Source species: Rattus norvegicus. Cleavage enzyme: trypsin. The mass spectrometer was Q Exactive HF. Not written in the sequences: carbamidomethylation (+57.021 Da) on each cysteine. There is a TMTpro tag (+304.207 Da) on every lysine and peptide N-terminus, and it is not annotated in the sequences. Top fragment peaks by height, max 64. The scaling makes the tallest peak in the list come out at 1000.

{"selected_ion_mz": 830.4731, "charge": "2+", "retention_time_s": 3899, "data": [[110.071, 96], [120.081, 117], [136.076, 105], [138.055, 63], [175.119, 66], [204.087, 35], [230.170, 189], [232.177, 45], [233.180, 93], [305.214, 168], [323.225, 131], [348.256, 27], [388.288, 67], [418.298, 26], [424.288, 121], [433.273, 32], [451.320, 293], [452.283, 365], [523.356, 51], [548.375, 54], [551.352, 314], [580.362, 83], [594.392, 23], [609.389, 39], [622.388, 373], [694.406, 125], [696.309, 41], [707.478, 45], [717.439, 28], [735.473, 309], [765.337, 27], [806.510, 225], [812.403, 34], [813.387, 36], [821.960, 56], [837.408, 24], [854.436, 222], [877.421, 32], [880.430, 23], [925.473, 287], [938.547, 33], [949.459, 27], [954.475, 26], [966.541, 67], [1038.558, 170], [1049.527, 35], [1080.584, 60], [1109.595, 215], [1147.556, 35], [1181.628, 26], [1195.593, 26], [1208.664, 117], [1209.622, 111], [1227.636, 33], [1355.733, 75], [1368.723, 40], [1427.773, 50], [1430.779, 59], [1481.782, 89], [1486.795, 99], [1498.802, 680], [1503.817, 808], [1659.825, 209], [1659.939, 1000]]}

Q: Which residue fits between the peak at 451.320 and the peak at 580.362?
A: For a gap of 129.042, the match is glutamate (E), with residue mass 129.043.

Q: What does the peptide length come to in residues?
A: Peptide length = 9 residues.

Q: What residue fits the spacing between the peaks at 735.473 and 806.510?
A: The spacing of 71.037 matches alanine (A), whose residue mass is 71.037.

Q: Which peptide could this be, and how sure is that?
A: FVALACNEK
Assignment confidence: 99%
Alternatives: none

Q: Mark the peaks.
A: F immonium 120.081; whole tag 305.214; a1 424.288; y1 451.320; b1 452.283; a2 523.356; b2 551.352; y2 580.362; a3 594.392; b3 622.388; y3 694.406; a4 707.478; b4 735.473; b5 806.510; parent-NH3++ 821.960; y4-NH3 837.408; y4 854.436; y5 925.473; a6 938.547; b6 966.541; y6 1038.558; b7 1080.584; y7 1109.595; a8 1181.628; y8 1208.664; b8 1209.622; parent 1659.939

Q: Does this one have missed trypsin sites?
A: It has none.

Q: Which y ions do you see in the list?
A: y1, y2, y3, y4, y5, y6, y7 and y8.